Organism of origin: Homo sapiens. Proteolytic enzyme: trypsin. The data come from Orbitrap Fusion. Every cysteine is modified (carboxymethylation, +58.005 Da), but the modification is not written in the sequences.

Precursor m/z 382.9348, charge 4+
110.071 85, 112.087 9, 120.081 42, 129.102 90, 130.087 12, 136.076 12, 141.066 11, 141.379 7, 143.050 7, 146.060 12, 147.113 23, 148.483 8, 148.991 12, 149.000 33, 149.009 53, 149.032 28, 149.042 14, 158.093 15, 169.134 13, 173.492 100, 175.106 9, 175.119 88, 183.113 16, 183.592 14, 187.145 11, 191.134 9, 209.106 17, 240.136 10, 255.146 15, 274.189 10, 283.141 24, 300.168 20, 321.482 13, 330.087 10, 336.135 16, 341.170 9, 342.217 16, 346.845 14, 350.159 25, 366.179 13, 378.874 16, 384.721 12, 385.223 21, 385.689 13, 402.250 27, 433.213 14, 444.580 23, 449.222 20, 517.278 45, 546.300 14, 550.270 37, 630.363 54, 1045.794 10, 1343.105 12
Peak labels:
175.119 → y1 +R
274.189 → y2 +V
402.250 → y3 +Q
517.278 → y4 +D
630.363 → y5 +I
300.168 → b3 +KGN
158.093 → y1-NH3
385.223 → y3-NH3
283.141 → b3-NH3
366.179 → HID internal
110.071 → H immonium
112.087 → R-NH3 immonium
Best candidate: KGNM[Oxidation]DEAHIDQVR
Match probability: 0.99
Modifications: oxidation on M4 | Monoisotopic mass: 1527.7100 Da | Precursor error: +0.1 ppm | Explained intensity: 32% | Cleavages seen: 6 of 12 | Protein match: Lysine-rich nucleolar protein 1 (KNOP1, Q1ED39) | Position in protein: 319-331 | Neutral mass: 1527.710 Da